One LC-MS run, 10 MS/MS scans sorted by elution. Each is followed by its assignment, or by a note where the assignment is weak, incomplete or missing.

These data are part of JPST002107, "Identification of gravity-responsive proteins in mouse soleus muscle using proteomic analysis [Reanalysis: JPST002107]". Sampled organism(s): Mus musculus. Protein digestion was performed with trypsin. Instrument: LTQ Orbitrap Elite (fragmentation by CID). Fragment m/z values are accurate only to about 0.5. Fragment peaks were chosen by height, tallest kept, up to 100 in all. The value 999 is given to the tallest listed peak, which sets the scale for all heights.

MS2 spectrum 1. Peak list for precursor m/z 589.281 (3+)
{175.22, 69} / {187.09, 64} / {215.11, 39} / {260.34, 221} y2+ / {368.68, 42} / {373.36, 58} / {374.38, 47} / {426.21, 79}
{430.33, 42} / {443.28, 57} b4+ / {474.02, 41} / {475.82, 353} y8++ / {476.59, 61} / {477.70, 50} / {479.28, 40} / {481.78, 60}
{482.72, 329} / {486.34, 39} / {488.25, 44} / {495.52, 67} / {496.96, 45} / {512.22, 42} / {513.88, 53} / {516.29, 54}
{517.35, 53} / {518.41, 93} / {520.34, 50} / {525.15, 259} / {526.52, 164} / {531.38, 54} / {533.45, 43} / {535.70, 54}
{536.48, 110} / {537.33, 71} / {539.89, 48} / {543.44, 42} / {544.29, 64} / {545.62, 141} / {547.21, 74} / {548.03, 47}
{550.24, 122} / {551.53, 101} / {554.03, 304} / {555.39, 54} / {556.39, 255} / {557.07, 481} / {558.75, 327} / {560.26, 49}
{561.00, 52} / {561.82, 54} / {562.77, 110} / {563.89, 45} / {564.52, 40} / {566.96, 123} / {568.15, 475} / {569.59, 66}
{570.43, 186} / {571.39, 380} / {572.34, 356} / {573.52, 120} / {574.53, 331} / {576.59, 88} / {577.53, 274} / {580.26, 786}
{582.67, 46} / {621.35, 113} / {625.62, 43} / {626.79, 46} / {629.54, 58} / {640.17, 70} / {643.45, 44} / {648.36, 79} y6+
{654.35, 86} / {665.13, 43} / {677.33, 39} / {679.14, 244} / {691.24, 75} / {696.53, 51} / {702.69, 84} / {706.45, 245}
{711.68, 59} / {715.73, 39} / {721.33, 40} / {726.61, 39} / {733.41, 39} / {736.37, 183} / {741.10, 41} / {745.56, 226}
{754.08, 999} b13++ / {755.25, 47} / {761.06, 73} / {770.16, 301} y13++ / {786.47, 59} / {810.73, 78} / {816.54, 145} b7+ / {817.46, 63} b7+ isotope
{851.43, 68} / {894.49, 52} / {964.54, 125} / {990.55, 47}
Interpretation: NLKSEEDMK(carb)GSEDLK
P(correct): 65%
Alternative assignments: none in contention

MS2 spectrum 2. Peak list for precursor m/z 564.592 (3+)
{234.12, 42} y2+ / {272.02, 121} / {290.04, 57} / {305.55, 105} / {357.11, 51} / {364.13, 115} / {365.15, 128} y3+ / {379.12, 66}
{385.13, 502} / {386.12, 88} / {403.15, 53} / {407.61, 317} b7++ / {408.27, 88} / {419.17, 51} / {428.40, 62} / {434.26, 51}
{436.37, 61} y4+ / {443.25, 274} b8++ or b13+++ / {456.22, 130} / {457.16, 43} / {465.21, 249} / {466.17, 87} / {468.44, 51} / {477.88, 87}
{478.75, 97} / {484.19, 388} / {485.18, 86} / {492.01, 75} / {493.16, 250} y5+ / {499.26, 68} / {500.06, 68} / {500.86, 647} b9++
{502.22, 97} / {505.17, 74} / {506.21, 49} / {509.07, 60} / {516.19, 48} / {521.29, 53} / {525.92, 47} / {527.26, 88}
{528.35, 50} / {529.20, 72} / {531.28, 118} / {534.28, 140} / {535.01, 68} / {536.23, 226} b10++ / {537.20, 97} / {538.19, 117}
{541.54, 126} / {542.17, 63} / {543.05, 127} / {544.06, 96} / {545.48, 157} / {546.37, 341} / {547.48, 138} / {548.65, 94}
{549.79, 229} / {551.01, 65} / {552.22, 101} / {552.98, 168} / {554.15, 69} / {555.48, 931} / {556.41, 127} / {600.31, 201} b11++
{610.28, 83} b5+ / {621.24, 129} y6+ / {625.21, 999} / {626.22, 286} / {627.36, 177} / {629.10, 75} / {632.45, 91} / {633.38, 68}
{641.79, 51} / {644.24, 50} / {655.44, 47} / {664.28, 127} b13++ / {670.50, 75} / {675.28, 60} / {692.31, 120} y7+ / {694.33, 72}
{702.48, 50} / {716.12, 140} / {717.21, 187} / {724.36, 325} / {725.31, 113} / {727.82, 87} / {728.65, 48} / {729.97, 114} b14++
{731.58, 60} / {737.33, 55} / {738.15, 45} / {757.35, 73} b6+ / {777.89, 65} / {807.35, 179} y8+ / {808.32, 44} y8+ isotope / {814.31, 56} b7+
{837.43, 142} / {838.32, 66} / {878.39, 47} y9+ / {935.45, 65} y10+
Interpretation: RH(cam)SGDFGADAQGAMSK
P(correct): 35%
Alternative assignments: (cam)-RHSGDFGADAQGAMSK (20%); RHSGD(cam)FGADAQGAMSK (15%)

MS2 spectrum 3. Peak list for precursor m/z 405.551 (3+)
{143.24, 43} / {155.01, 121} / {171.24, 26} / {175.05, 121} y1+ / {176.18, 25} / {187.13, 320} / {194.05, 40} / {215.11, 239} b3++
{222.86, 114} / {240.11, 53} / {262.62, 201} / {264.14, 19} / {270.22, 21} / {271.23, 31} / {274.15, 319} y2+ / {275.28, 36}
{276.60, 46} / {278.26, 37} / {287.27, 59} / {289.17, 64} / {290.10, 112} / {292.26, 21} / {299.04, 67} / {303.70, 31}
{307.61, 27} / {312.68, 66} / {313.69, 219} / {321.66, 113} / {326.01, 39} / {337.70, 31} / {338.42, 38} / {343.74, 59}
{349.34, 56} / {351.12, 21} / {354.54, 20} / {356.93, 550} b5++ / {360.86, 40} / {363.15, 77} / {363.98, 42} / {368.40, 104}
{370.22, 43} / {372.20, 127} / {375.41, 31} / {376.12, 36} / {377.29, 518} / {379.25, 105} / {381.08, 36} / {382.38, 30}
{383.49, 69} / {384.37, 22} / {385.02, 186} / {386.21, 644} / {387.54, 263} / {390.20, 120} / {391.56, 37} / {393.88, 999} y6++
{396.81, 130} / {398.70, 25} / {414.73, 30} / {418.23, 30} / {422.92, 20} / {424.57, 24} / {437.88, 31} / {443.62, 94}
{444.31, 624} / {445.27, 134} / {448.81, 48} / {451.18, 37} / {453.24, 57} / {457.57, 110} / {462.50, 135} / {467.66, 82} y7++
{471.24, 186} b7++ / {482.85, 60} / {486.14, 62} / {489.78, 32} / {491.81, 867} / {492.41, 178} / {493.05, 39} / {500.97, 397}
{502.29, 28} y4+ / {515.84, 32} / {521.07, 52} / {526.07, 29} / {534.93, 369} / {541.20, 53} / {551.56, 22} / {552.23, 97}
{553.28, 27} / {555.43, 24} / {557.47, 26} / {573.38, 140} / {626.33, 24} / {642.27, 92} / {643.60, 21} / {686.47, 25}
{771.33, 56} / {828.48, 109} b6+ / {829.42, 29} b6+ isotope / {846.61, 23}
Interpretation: (carb)-THFQRDLVR
P(correct): 85%
Alternative assignments: none in contention
Elemental formula: C52H83N19O15 | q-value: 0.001 | Residues the ladder does not order: T1-H2, Q4-R5

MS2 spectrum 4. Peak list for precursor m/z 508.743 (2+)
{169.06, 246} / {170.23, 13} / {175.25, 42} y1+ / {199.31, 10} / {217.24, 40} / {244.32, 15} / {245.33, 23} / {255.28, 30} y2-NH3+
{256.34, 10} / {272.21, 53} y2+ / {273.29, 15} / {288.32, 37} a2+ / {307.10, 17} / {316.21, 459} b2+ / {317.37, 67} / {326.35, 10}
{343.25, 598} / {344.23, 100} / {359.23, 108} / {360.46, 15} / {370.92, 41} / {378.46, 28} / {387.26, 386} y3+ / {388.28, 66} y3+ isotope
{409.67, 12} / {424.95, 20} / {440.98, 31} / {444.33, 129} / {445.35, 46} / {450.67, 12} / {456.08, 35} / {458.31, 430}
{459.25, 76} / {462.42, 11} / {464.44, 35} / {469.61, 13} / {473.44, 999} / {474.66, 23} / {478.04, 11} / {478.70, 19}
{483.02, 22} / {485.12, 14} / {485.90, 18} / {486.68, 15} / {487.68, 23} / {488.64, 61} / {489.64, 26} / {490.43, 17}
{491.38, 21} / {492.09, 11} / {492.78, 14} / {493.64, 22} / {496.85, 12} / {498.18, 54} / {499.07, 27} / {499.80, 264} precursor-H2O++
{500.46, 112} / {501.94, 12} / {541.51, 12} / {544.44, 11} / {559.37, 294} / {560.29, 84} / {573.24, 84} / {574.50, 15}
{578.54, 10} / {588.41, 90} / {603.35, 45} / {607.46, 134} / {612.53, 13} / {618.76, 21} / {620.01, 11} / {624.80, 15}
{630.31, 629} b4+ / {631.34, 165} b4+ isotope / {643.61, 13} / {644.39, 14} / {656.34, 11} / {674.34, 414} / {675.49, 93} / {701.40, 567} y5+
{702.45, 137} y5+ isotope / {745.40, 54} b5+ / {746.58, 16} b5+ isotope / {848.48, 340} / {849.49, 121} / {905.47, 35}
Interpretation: WEE(cam)KDPR
P(correct): 35%
Alternative assignments: WEEKD(cam)PR (5%)

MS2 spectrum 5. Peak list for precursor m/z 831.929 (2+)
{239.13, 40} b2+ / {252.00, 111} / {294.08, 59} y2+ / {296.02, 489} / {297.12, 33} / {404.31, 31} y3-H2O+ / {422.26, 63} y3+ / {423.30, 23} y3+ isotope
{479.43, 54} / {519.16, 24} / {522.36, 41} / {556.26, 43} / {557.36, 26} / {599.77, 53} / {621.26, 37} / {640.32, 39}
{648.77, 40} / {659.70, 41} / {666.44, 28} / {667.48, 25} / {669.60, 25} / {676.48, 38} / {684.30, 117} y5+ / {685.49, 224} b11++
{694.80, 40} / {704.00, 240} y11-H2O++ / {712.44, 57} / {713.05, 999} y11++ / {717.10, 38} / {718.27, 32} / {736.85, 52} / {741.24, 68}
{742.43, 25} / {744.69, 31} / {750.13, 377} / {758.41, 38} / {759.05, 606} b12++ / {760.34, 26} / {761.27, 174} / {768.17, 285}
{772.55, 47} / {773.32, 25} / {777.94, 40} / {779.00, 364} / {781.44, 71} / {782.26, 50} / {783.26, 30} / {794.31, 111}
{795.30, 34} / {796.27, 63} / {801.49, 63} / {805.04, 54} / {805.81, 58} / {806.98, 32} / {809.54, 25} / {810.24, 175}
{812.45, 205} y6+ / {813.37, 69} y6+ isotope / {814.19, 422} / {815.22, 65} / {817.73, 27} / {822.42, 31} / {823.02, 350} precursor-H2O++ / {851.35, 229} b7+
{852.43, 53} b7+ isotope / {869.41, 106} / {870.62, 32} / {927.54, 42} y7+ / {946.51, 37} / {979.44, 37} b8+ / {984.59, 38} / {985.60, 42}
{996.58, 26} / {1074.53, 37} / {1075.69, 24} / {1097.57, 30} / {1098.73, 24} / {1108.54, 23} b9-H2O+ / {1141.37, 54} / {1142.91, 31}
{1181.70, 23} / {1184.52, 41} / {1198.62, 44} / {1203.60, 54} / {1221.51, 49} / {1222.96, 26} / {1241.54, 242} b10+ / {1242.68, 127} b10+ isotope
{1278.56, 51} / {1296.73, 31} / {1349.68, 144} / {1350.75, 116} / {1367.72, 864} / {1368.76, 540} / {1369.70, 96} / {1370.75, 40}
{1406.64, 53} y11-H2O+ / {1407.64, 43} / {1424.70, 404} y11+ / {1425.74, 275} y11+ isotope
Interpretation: THPE(cam)TLDKFDKFK
P(correct): 20%
Alternative assignments: THPETLD(cam)KFDKFK (20%); TH(cam)PETLDKFDKFK (5%); THPETLDK(cam)FDKFK (5%)

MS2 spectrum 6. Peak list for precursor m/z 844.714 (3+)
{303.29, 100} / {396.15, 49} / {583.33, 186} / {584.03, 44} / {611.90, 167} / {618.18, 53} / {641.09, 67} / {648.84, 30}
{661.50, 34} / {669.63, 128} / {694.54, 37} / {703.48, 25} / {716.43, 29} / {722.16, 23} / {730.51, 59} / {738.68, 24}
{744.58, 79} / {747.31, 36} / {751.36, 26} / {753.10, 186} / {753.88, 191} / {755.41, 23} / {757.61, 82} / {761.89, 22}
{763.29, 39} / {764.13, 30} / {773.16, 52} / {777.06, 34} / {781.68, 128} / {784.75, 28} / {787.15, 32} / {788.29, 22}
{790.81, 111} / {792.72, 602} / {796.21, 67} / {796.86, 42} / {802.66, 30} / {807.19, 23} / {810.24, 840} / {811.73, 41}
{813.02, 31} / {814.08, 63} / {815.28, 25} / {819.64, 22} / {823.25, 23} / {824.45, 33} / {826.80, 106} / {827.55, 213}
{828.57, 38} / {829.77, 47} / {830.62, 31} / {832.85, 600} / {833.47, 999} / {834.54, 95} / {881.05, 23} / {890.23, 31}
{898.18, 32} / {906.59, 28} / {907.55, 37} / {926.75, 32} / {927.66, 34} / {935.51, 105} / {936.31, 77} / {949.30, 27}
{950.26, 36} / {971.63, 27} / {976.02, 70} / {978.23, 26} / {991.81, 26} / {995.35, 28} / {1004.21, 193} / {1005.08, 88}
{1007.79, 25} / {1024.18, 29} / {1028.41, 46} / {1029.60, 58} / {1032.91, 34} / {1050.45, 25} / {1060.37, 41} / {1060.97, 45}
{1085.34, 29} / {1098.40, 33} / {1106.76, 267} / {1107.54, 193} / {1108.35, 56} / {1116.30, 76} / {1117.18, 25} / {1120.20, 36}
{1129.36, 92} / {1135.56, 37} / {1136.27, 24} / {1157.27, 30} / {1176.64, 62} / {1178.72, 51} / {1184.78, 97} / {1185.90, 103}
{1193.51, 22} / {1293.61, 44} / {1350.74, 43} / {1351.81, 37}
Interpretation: no confident match

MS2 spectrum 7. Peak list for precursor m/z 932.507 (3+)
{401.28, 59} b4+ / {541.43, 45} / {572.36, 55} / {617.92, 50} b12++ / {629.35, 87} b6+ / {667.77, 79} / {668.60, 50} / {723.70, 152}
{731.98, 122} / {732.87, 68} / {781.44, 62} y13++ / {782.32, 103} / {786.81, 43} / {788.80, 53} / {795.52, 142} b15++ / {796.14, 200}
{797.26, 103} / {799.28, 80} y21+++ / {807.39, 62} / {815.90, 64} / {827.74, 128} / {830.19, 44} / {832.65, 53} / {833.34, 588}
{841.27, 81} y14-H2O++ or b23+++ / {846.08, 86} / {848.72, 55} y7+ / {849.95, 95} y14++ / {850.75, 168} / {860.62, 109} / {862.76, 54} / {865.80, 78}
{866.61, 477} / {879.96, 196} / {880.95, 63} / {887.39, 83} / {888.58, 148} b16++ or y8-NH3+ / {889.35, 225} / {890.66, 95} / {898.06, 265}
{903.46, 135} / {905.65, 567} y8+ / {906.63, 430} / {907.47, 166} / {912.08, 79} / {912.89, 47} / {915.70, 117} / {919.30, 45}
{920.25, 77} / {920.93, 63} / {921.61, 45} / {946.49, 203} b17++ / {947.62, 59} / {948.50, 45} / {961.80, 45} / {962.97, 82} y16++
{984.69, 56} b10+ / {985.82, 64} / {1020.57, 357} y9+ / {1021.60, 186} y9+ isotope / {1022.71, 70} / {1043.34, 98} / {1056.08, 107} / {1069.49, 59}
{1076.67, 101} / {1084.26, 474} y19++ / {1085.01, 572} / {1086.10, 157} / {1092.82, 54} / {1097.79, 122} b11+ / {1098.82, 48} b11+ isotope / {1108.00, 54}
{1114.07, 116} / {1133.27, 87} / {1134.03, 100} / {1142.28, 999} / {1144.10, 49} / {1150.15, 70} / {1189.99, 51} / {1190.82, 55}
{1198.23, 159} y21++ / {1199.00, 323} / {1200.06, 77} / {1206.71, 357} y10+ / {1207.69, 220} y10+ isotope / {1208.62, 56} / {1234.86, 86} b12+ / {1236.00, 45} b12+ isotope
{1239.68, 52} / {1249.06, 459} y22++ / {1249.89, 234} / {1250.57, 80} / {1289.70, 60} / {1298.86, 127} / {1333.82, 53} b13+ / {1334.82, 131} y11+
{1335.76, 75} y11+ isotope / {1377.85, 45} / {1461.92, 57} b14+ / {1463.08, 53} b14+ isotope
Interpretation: SLVTLDGGKLIHVQKWN(deam)GQETTLTR
P(correct): 98%
Alternative assignments: none in contention
Elemental formula: C123H203N35O39 | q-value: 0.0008 | Residues the ladder does not order: S1-V3, L5-D6, G7-K9, Q19-R25

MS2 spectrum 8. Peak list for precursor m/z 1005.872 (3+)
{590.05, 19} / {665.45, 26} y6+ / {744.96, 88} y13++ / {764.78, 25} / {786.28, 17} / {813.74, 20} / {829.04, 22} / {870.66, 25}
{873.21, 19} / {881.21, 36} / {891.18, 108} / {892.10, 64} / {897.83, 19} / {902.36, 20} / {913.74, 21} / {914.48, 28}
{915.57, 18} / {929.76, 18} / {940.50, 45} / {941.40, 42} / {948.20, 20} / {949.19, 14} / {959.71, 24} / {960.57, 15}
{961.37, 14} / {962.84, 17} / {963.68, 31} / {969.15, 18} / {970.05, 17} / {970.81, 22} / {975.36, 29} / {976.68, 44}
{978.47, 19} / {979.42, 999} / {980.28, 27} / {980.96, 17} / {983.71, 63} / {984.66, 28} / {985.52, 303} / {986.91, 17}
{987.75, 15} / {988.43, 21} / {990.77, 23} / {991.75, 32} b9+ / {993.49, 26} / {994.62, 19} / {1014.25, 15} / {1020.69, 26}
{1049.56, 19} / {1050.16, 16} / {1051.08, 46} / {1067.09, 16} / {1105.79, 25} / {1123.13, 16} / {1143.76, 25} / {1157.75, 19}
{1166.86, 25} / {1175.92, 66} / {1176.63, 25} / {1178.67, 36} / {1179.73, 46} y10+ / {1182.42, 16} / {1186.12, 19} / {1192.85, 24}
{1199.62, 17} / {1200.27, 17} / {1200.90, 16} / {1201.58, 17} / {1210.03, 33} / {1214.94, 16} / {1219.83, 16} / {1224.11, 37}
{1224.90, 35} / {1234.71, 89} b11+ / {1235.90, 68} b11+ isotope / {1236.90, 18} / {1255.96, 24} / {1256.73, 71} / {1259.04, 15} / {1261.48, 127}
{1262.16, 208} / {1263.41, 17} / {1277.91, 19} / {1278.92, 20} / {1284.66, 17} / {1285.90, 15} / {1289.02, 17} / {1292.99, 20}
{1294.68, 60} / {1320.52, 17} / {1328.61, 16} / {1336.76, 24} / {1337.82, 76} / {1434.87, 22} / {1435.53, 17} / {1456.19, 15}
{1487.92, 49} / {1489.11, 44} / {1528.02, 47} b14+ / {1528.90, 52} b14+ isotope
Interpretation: LRSLFSSAENEPPVPLVGN(deam)WRPPQPVK
P(correct): 25%
Alternative assignments: LRSLFSSAEN(deam)EPPVPLVGNWRPPQPVK (10%); LRSLFSSAENEPPVPLVGNWRPPQPVK at M+1 (5%)

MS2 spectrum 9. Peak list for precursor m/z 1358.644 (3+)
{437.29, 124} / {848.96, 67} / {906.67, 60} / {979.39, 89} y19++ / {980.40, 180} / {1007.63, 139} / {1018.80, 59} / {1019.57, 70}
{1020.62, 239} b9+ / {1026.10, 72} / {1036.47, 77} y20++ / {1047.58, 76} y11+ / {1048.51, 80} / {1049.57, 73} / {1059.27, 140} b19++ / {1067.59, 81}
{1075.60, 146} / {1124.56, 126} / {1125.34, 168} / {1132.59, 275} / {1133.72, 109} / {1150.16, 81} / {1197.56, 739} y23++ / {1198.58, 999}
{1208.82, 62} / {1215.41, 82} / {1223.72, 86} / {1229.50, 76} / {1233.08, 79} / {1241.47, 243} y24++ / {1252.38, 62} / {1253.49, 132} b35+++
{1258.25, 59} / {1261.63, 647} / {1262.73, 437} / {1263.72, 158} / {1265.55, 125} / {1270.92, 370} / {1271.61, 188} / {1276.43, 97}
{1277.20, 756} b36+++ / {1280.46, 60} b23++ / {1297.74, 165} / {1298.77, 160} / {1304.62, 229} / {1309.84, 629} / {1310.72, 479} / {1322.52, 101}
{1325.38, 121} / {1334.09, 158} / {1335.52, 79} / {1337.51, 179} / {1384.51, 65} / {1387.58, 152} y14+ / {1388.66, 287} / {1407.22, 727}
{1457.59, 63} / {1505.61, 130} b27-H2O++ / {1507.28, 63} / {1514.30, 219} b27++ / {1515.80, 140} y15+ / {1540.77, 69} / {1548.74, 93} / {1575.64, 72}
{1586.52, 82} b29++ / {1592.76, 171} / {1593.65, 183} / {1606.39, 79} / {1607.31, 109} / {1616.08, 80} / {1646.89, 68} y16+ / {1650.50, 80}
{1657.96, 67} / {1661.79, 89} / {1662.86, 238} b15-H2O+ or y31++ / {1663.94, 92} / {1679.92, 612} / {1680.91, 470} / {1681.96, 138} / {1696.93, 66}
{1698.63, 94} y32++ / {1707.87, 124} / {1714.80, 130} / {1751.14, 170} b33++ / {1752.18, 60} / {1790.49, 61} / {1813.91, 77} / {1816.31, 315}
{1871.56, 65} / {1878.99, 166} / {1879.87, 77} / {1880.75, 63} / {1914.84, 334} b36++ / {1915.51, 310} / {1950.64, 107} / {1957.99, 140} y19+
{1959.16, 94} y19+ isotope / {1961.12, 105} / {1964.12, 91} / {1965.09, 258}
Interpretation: ADDTFEALR(cit)IEPFSSPPELPDVMKPQDSGGSANEQAVQ
P(correct): 25%
Alternative assignments: ADDTFEALRIEPFSSPPELPDVMKPQ(deam)DSGGSANEQAVQ (10%); ADDTFEALRIEPFSSPPELPDVMKPQDSGGSAN(deam)EQAVQ (10%); ADDTFEALRIEPFSSPPELPDVMKPQDSGGSANEQAVQ at M+1 (5%)

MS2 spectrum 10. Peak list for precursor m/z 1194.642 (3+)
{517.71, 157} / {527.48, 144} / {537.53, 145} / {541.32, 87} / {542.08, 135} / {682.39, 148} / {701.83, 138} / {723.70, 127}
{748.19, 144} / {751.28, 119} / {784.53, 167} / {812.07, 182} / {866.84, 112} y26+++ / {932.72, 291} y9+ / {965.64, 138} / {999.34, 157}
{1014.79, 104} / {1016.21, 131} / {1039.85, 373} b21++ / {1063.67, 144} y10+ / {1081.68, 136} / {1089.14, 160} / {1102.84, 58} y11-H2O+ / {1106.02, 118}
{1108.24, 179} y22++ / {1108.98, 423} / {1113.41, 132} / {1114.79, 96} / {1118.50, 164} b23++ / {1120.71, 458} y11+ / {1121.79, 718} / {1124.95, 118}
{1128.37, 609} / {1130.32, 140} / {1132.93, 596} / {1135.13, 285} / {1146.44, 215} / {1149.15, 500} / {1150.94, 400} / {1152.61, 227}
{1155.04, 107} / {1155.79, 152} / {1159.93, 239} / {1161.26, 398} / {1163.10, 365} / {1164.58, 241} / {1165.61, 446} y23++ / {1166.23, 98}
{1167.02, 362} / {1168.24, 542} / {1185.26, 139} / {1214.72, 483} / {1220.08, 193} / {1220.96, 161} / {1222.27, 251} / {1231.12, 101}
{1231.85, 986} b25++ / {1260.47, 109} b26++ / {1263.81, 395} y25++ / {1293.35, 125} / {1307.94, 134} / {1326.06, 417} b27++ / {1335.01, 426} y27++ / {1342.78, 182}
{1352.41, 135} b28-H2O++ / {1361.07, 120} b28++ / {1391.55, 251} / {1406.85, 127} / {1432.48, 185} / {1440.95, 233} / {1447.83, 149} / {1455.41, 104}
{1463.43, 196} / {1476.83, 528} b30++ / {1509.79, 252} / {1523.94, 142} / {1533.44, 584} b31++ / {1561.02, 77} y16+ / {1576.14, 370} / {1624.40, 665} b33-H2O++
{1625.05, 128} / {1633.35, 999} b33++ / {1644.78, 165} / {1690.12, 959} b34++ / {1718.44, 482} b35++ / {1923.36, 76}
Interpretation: LIASVADDEAAVPN(deam)NKITVVGVGQVGMAC(cam)AISILGK
P(correct): 50%
Alternative assignments: LIASVADDEAAVPNN(deam)KITVVGVGQVGMAC(cam)AISILGK (20%); LIASVADDEAAVPNNKITVVGVGQ(deam)VGMAC(cam)AISILGK (15%)